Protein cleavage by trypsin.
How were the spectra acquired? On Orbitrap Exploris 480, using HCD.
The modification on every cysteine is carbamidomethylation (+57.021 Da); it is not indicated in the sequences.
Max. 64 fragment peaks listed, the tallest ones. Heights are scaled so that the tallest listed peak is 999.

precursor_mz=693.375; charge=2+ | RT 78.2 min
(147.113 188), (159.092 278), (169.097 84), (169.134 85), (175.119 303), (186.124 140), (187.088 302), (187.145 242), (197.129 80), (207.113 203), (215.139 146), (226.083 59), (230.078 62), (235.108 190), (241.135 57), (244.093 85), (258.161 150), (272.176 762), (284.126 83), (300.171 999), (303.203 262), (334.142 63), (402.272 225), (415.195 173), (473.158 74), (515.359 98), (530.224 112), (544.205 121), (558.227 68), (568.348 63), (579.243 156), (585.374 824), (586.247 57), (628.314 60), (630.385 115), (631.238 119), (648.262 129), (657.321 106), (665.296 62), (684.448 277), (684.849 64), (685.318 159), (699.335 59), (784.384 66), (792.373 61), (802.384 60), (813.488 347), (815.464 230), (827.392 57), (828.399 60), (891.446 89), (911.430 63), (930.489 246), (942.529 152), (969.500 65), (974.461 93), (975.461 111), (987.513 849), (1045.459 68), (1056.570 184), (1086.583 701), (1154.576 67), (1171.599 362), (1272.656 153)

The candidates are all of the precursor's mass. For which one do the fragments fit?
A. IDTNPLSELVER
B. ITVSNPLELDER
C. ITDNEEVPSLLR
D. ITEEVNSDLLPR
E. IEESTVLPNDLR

C.

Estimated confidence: probable
Peak assignments:
175.12: y1
187.15: a2
197.13: b2-18
215.14: b2
568.35: y5-17
585.37: y5
628.31: y11-17^2+
684.45: y6
684.85: precursor-17^2+
813.49: y7
942.53: y8
1056.57: y9
1154.58: y10-17
1171.60: y10
1272.66: y11